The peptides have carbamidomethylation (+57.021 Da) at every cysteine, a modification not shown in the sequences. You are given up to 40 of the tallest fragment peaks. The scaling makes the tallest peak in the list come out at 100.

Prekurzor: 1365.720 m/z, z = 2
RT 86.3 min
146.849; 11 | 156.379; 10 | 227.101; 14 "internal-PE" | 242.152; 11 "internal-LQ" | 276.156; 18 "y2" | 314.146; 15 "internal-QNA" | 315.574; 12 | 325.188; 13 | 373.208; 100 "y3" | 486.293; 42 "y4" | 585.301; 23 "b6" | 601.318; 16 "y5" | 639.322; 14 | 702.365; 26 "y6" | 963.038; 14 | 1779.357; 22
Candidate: SALQNAASIASLLLTTECAITDIPEK
Reliability: 0.60
Lower-ranked matches: another sequence or form (prob. 0.40)
Observed mass: 2729.425 Da

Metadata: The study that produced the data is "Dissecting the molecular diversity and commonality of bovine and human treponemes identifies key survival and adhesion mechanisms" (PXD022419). The sample: organism: Treponema pedis; material: cell pellet. The digesting enzyme was trypsin. The instrument was Q Exactive.